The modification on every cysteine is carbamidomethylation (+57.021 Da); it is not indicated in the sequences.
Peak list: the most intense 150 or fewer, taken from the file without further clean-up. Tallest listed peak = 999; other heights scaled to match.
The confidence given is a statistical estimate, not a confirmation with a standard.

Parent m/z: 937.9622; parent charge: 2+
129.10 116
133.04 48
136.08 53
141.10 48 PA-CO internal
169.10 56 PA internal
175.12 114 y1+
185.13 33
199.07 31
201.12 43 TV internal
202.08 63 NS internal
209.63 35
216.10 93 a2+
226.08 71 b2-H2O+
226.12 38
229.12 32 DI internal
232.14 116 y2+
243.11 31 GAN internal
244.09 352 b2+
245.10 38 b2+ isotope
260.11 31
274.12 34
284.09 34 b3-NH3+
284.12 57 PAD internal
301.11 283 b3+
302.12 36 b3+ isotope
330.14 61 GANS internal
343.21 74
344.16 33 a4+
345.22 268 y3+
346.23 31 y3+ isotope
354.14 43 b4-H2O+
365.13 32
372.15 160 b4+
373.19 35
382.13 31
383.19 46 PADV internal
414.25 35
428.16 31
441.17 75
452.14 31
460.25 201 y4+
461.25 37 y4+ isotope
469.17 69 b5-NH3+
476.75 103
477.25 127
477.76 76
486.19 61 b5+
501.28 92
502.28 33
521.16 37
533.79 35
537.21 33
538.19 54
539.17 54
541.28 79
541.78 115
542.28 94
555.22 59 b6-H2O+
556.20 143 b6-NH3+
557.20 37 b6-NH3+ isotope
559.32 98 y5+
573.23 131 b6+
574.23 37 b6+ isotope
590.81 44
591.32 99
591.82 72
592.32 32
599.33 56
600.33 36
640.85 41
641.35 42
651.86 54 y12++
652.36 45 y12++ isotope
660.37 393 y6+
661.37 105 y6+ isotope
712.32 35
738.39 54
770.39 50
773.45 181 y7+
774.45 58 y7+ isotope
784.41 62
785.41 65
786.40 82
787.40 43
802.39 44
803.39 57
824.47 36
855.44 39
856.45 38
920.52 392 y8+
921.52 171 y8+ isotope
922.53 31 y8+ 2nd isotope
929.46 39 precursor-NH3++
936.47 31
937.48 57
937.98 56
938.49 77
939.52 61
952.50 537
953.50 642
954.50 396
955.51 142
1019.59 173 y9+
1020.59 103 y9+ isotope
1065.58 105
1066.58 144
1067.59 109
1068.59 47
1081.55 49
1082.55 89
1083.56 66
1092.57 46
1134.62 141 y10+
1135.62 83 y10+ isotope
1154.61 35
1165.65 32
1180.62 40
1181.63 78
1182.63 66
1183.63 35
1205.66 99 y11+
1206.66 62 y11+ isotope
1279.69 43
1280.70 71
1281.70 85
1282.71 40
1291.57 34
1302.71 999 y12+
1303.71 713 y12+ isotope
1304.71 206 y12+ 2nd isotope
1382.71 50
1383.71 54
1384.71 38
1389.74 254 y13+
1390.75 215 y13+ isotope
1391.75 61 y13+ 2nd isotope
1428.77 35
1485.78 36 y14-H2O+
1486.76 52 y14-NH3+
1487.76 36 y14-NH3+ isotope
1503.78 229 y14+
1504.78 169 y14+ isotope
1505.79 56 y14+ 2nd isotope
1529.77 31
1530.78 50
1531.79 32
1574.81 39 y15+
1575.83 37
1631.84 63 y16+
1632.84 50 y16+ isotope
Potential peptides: {"NEGANSPADVFITVDIGR": 0.99}
Formula: C80H127N23O29 | Source protein: ABC-type transporter, periplasmic component: FeTfamily (H16_A0759, Q0KDL4) | Position in protein: 73-90 | Protein's organism: Cupriavidus necator | Order taken from the database: N1-E2
Another precursor seems to contribute: AGLKPEQVEEVVFGCVLPAGQGQAPAR [z=3] - y3+ 343.21, y4+ 414.25, y6+ 599.33, y8+ 784.41, y9+ 855.44, y10+ 952.50, y11+ 1065.58, b10+ 1081.55, b11+ 1180.62, b12+ 1279.69

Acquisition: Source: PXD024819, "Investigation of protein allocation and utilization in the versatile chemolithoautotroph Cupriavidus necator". The specimen is from Cupriavidus necator H16. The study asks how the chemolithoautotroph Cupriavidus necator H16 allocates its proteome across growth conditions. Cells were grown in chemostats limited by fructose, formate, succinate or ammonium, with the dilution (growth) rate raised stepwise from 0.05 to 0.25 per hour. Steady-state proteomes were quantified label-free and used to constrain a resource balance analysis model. Sample details: strain: H16 (DSM 428); genome: GCA_000009285.2; material: whole cells; setting: chemostat steady state; medium: minimal medium, ammonium limitation (fructose carbon source); dilution rate: 0.20 per hour. Proteins were subjected to digestion with trypsin. Spectra were recorded on Q Exactive HF using HCD fragmentation.